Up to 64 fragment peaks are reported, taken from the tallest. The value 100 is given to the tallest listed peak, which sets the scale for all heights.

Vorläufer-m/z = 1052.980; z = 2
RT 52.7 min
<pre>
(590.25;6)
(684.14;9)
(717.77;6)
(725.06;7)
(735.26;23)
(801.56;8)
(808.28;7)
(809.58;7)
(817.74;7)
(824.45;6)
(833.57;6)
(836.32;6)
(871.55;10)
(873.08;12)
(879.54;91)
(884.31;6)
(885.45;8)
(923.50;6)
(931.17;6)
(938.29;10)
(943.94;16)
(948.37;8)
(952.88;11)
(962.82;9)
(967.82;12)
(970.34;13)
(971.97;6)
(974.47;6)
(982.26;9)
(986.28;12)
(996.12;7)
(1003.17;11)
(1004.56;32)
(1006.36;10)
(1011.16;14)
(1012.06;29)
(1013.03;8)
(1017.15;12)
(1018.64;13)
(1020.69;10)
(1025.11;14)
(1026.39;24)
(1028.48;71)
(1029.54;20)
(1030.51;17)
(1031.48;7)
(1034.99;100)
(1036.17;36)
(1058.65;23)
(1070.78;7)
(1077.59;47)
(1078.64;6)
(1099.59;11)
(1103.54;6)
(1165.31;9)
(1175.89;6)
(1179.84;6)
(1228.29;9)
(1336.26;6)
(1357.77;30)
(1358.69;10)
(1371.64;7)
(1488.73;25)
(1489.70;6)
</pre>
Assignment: FAEPGDPEYAPPVPTC(cam)ETK, 90%
Calculated mass: 2103.9459 Da
Intensity explained: 33%
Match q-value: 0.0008
Neutral mass: 2103.945 Da
Residues whose order the peaks leave open: F1-A2, P4-D6, P7-Y9, P11-V13, P14-K19
Ion assignments:
735.26: y6
1028.48: y9
1099.59: y10
1488.73: y13
879.54: y16^2+
943.94: y17^2+
1006.36: b9
1077.59: b10
1029.54: y9 13C
1078.64: b10 13C
1489.70: y13 13C

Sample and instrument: Digestion of the proteins employed trypsin. Fragmentation | CID. Expect fragment mass errors of up to 0.5 m/z.